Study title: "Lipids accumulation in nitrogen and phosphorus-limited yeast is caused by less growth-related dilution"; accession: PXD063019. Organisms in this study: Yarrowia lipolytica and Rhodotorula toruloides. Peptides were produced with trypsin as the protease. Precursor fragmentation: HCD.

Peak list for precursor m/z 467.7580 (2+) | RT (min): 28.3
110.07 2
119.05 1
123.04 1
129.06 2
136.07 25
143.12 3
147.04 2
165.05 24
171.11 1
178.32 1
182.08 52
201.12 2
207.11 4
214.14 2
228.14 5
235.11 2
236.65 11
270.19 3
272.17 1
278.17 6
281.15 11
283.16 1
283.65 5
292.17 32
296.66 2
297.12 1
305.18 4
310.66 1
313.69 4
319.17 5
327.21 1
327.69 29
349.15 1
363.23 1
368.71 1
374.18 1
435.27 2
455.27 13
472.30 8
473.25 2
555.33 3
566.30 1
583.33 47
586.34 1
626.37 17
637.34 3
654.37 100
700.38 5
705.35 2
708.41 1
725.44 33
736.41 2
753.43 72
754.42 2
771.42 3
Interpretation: RIGQQAVY (prob. 50%) / RLGQQAVY (prob. 50%)
These differ only by I and L, which have the same mass.
Annotation, assuming the first: {"654.37": "b6", "753.43": "b7", "182.08": "y1", "583.33": "b5", "725.44": "a7", "292.17": "b5++", "327.69": "b6++", "136.07": "imm. Y", "626.37": "a6", "455.27": "b4", "281.15": "y2", "319.17": "b6-NH3++", "228.14": "b4++", "283.65": "b5-NH3++", "270.19": "b2", "555.33": "a5", "637.34": "b6-NH3", "143.12": "internal IG-CO", "736.41": "b7-NH3", "171.11": "internal IG", "327.21": "b3", "283.16": "b5-H2O++", "368.71": "b7-NH3++", "566.30": "b5-NH3"}